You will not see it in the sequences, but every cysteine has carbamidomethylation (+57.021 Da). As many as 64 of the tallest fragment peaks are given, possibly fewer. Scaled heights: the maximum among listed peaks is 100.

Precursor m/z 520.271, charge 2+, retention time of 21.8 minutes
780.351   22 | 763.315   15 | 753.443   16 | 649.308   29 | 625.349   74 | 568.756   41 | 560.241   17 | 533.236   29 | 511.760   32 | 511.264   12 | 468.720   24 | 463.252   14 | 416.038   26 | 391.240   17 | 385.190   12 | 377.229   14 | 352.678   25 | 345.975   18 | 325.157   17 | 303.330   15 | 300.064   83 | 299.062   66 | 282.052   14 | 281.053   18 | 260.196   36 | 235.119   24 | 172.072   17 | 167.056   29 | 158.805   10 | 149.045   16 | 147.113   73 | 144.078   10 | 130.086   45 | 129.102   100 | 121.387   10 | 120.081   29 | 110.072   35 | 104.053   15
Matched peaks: 129.102 y1-H2O; 625.349 y5; 147.113 y1; 130.086 y1-NH3; 260.196 y2; 110.072 H immonium; 511.760 precursor-NH3 2+; 649.308 b6; 235.119 internal PH; 780.351 b7; 391.240 y3; 325.157 b6 2+; 172.072 b2; 753.443 y6; 104.053 M immonium; 763.315 b7-NH3; 377.229 y6 2+; 463.252 y8 2+; 511.264 precursor-H2O 2+; 144.078 a2
Rank 1: NGDKPHMLK
Probability correct: 99%
Mods: none | Explained intensity: 56%

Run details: The peptides result from digestion with trypsin. Precursors were fragmented using HCD.